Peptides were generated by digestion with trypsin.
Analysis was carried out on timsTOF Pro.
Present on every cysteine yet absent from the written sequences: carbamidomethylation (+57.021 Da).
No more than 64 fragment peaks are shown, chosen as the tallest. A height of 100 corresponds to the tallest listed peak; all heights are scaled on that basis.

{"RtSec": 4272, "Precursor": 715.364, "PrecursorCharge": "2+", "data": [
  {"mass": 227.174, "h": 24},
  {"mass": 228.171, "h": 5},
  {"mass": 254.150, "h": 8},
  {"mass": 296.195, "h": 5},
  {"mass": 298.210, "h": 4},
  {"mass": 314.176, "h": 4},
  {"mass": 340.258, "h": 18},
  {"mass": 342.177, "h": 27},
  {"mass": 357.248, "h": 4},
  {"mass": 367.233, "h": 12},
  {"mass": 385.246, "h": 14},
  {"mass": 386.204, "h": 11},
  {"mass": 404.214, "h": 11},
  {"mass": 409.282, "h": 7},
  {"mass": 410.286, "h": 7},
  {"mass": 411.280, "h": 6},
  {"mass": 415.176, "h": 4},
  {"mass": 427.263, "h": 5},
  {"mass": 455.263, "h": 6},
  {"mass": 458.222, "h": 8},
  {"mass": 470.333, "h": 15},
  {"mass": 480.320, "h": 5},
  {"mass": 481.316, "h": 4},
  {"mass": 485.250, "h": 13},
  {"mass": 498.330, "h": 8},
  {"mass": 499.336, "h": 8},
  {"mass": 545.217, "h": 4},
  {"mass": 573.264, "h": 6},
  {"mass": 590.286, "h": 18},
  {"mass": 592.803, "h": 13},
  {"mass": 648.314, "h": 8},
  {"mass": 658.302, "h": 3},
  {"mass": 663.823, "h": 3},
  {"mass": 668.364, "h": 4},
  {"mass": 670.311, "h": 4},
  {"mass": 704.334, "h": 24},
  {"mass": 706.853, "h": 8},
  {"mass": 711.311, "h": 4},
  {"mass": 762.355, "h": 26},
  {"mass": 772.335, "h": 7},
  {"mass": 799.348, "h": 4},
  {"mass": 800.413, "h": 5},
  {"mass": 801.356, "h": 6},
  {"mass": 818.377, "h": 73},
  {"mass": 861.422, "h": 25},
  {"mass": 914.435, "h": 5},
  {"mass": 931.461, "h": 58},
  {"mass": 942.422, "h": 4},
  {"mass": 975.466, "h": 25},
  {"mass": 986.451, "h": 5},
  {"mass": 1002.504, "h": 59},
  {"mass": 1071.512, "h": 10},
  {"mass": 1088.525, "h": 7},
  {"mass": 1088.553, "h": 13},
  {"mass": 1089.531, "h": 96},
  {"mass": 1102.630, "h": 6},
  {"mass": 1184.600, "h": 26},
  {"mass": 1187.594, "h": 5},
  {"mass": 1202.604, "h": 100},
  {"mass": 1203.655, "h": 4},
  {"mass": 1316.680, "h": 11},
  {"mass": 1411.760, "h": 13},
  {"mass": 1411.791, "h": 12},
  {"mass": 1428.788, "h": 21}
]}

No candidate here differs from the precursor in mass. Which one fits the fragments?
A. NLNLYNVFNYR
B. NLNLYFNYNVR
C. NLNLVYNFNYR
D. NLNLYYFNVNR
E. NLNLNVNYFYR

E. A count of matched b and y ions gives 5 for A, 5 for B, 5 for C, 5 for D and 10 for E.

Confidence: 0.99
Labelled peaks: 485.250 (y3), 648.314 (y4), 762.355 (y5), 861.422 (y6), 975.466 (y7), 1088.553 (y8), 1202.604 (y9), 342.177 (b3), 455.263 (b4), 668.364 (b6), 427.263 (a4), 706.853 (parent-NH3++)
Another precursor seems to contribute: LLLSAINNWEQK (2+), giving 227.174 (b2), 340.258 (b3), 404.214 (y3), 498.330 (b5), 704.334 (y5), 818.377 (y6), 931.461 (y7), 1002.504 (y8), 1089.531 (y9)